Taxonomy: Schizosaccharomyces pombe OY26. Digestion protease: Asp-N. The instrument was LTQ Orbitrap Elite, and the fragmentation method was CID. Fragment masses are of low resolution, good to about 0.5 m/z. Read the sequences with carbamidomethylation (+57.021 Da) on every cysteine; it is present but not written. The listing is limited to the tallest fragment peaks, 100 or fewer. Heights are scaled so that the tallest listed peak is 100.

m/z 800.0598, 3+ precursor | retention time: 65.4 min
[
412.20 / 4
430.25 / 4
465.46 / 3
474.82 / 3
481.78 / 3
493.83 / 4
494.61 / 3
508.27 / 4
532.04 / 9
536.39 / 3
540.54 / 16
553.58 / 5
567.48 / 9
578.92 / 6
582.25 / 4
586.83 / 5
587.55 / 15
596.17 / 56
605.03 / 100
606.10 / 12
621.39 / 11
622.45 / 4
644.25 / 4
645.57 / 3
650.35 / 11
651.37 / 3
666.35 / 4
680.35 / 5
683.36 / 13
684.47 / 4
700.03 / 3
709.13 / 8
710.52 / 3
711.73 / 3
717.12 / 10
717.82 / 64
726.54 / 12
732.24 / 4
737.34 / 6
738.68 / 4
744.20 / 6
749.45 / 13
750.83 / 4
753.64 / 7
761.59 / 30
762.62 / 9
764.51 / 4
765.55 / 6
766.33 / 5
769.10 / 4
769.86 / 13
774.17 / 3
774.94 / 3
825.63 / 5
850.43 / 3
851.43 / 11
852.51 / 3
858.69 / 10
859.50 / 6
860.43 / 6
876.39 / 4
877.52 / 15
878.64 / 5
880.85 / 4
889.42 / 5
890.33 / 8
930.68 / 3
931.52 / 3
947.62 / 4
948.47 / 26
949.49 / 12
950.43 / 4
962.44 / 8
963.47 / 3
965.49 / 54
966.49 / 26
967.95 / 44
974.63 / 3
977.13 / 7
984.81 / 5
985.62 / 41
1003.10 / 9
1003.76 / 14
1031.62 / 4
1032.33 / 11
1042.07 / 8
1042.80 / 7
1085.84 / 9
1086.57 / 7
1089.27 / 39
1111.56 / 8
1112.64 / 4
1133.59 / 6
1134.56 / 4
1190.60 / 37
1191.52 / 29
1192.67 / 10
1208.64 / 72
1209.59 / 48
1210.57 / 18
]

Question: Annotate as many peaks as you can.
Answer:
mz,ion
621.39,y6
749.45,y7
877.52,y8
948.47,y9
1111.56,y10
1208.64,y11
605.03,y11(2+)
717.82,y13(2+)
858.69,y16(2+)
1042.07,y19(2+)
1085.84,y20(2+)
430.25,b4
683.36,b6
851.43,b8
965.49,b9
532.04,b10(2+)
1190.60,b11
596.17,b11(2+)
761.59,b14(2+)
889.42,b16(2+)
967.95,b17(2+)
1003.10,b18(2+)
412.20,b4-H2O
666.35,b6-NH3
622.45,y6 M+1
684.47,b6 M+1
852.51,b8 M+1
878.64,y8 M+1
949.49,y9 M+1
966.49,b9 M+1
1112.64,y10 M+1
1191.52,b11 M+1
1209.59,y11 M+1

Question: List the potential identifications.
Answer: DLSNPRPANPQPYAQQRAGNFG [99%]

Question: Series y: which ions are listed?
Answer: y6, y7, y8, y9, y10, y11, y13, y16, y19 and y20.

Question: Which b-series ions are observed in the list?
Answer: b4, b6, b8, b9, b10, b11, b14, b16, b17 and b18.

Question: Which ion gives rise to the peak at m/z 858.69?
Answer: m/z: 858.69 | Ion: y16(2+) | Description: the last 16 residues (PANPQPYAQQRAGNFG), charge 2+

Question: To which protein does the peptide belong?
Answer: Protein gar2 (gar2, P41891), residues 337 to 358.